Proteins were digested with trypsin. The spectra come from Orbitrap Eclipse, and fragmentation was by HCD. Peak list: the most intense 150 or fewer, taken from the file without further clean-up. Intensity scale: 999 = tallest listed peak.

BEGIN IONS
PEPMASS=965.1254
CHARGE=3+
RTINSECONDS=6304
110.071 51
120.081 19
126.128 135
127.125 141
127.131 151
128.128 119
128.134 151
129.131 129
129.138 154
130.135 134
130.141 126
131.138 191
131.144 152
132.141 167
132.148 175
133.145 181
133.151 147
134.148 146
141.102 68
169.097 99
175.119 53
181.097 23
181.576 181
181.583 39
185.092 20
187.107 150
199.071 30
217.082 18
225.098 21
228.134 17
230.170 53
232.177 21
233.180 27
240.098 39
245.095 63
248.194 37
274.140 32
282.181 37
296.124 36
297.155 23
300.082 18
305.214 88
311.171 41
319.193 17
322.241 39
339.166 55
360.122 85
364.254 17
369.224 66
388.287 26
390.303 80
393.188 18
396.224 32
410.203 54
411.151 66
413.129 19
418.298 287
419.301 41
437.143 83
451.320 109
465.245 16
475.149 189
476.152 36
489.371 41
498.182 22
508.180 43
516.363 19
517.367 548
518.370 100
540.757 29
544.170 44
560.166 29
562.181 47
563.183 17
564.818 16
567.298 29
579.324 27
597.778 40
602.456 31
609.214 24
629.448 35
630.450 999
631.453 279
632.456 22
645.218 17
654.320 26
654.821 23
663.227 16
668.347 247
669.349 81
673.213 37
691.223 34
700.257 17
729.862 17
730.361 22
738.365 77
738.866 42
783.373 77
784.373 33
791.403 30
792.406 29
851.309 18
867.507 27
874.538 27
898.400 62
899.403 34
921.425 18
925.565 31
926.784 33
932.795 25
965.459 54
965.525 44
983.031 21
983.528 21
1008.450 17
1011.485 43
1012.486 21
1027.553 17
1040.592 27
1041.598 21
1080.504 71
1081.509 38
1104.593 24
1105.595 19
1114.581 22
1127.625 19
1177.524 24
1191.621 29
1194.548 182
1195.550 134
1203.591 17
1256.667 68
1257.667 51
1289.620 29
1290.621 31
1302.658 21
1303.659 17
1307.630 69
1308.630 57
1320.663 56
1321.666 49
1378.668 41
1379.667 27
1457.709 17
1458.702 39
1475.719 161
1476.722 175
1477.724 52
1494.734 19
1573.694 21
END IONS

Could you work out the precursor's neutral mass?
2892.354 Da, where the mass equals 3 times (m/z − 1.00728).

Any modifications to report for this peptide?
Yes: a TMTpro tag on the N-terminus, oxidation on M5 and phosphorylation on S14.

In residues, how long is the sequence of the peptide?
It has 23 residues.

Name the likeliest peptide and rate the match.
- [TMTpro]-LVLPM[Oxidation]DDSEPALNS[Phospho]LDDTRHSPA, confident

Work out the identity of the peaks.
630.450 = b3, 517.367 = b2, 418.298 = b1, 631.453 = b3 iso1, 668.347 = y6, 131.138 = reporter, 475.149 = PM[Oxidation]DD internal, 1194.548 = y11-H3PO4, 133.145 = reporter, 1476.722 = y14-H3PO4 iso1, 132.148 = reporter, 132.141 = reporter, 1475.719 = y14-H3PO4, 129.138 = reporter, 131.144 = reporter, 128.134 = reporter, 127.131 = reporter, 187.107 = y2, 133.151 = reporter, 134.148 = reporter, 127.125 = reporter, 126.128 = reporter, 1195.550 = y11-H3PO4 iso1, 130.135 = reporter, 129.131 = reporter, 130.141 = reporter, 128.128 = reporter, 518.370 = b2 iso1, 169.097 = y2-H2O, 305.214 = tag ion, 360.122 = PM[Oxidation]D internal, 669.349 = y6 iso1, 390.303 = a1, 738.365 = y14-H3PO4(2+), 783.373 = y7, 1080.504 = y10-H3PO4, 1307.630 = y12-H3PO4, 1256.667 = b9-CH4SO, 245.095 = PM[Oxidation] internal, 898.400 = y8, 1308.630 = y12-H3PO4 iso1, 1320.663 = b9, 1477.724 = y14-H3PO4 iso2, 110.071 = immonium H, 1257.667 = b9-CH4SO iso1, 1321.666 = b9 iso1, 562.181 = PM[Oxidation]DDS internal, 1011.485 = y9, 738.866 = y14-H3PO4(2+) iso1, 1378.668 = y13-H3PO4, 489.371 = a2, 419.301 = b1 iso1, 597.778 = y11-H3PO4(2+), 1081.509 = y10-H3PO4 iso1, 282.181 = PAL internal, 476.152 = PM[Oxidation]DD internal iso1, 691.223 = PM[Oxidation]DDSE internal, 899.403 = y8 iso1, 784.373 = y7 iso1, 274.140 = y3, 396.224 = PALN internal, 602.456 = a3, 925.565 = b6-CH4SO, 199.071 = SE-H2O internal, 567.298 = y5, 540.757 = y10-H3PO4(2+), 1191.621 = b8, 1040.592 = b7-CH4SO, 1379.667 = y13-H3PO4 iso1, 874.538 = b5, 654.320 = y12-H3PO4(2+), 1104.593 = b7, 654.821 = y12-H3PO4(2+) iso1, 632.456 = b3 iso2, 1041.598 = b7-CH4SO iso1, 1302.658 = b9-H2O, 1012.486 = y9 iso1, 1573.694 = y14, 225.098 = HS internal, 185.092 = SP internal, 1105.595 = b7 iso1, 1127.625 = b8-CH4SO, 393.188 = y4-H2O, 217.082 = SE internal, 563.183 = PM[Oxidation]DDS internal iso1, 228.134 = LN internal, 1303.659 = b9-H2O iso1